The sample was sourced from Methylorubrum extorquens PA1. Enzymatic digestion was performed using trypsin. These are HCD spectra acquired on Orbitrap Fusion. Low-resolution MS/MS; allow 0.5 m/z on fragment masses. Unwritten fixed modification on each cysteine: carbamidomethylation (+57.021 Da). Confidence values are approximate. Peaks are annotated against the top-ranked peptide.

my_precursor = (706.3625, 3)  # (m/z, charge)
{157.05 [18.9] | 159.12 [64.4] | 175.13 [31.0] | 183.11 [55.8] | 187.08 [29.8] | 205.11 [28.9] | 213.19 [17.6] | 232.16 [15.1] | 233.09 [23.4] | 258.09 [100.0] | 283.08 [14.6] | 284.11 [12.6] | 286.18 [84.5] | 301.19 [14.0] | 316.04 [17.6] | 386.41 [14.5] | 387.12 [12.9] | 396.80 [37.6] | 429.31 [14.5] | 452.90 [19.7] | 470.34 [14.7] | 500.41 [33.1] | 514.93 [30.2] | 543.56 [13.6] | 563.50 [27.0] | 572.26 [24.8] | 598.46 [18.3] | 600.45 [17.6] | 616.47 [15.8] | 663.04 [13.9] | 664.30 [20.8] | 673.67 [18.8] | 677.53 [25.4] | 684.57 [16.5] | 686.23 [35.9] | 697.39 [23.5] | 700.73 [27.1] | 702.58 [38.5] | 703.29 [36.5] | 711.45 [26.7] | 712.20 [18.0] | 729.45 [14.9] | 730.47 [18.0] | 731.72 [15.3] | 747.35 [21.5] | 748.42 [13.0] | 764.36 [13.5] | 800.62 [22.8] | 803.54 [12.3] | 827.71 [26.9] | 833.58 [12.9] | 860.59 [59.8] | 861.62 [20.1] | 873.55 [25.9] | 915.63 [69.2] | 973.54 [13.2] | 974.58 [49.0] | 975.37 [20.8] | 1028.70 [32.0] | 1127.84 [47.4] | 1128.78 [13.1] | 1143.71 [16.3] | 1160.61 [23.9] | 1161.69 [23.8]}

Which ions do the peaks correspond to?
159.12 = imm W | 175.13 = y1 | 205.11 = a2 | 233.09 = b2 | 429.31 = b4-H2O | 470.34 = b9-H2O^2 | 500.41 = y4 | 563.50 = b10-H2O^2 | 686.23 = y12^2 | 700.73 = precursor-H2O^3 | 702.58 = y6 | 729.45 = b7-H2O | 747.35 = b7 | 748.42 = b7 iso1 | 800.62 = b15-H2O^2 | 803.54 = y7 | 860.59 = y8 | 861.62 = y8 iso1 | 974.58 = y9 | 1143.71 = b10 or y10-NH3 | 1160.61 = y10

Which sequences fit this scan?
{"TMTIDGQPIWNGTSDLIVR": "99%"}

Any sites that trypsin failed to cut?
No missed cleavages.